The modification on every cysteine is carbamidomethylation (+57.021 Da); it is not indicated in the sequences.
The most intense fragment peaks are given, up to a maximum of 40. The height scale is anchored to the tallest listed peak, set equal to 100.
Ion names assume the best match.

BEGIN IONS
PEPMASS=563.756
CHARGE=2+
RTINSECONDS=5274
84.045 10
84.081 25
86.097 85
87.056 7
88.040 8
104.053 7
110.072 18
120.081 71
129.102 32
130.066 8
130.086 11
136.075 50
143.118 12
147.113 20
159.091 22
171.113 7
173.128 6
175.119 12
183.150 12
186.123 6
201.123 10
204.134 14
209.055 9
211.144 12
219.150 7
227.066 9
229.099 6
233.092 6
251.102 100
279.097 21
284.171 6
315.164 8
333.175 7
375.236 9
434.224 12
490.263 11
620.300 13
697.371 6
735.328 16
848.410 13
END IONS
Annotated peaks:
- imm. E-H2O, 84.045
- imm. K-NH3, 84.081
- imm. L/I, 86.097
- a1, 88.040
- y1-H2O, 129.102
- y1-NH3, 130.086
- imm. Y, 136.075
- y1, 147.113
- imm. W, 159.091
- y2-H2O, 186.123
- y2, 204.134
- a2, 251.102
- b2, 279.097
- y3-H2O, 315.164
- y3, 333.175
- y4, 434.224
- y5, 620.300
- y6, 735.328
- y7, 848.410
ID: DYLDWTEGK
Match confidence: very high
PTMs: none
Bond coverage: 7 of 8
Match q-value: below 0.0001
Observed mass: 1125.497 Da
Residues the ladder does not order: D1-Y2

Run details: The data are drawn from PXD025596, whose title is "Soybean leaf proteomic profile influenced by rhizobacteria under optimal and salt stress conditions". The sample was sourced from Glycine max. Sample details: material: leaf; setting: growth chamber, vermiculite; time: 28 days after planting. The sample was digested using trypsin. Acquisition was done on Q Exactive HF.